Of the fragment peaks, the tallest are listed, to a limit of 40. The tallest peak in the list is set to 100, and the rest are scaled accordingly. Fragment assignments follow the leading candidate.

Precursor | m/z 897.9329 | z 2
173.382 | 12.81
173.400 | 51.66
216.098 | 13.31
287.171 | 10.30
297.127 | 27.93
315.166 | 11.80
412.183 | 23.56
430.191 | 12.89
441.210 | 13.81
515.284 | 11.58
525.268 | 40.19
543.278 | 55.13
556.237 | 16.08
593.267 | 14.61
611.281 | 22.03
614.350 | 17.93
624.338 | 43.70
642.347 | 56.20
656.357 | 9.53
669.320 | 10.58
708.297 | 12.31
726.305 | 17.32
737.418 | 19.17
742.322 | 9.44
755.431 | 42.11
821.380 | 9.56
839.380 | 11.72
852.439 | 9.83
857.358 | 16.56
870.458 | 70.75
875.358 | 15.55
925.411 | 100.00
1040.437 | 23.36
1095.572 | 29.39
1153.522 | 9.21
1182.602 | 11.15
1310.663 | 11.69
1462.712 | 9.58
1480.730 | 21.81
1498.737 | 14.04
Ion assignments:
* 297.127 = y2 +MF
* 925.411 = y8
* 1040.437 = y9 +D
* 1153.522 = y10 +L
* 216.098 = b3 +SAG
* 315.166 = b4 +V
* 430.191 = b5 +D
* 543.278 = b6 +L
* 642.347 = b7 +V
* 755.431 = b8 +L
* 870.458 = b9 +D
* 1095.572 = b11 +PQ
* 1182.602 = b12 +S
* 1310.663 = b13 +Q
* 1498.737 = b15 +ST
* 412.183 = b5-H2O
* 525.268 = b6-H2O
* 624.338 = b7-H2O
* 737.418 = b8-H2O
* 852.439 = b9-H2O
* 1480.730 = b15-H2O
* 287.171 = a4
* 515.284 = a6
* 614.350 = a7
* 441.210 = internal PQSQ
Candidates:
- SAGVDLVLDPQSQSTMF - 99%
PTMs: none | Formula: C77H123N19O28S | Theoretical neutral mass: 1793.8506 Da | Precursor error: +0.4 ppm | Matched intensity: 75% | Cleavages seen: 11 of 16 | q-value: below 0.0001 | Species: Ferrimicrobium acidiphilum | Observed mass: 1793.851 Da | Specificity: one end was not made by the enzyme

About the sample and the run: Organism: Ferrimicrobium acidiphilum DSM 19497. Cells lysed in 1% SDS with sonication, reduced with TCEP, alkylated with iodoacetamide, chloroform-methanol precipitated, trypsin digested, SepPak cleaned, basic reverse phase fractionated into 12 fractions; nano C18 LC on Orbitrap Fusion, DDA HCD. Protease used: trypsin. Spectra from Orbitrap Fusion, fragmentation method HCD.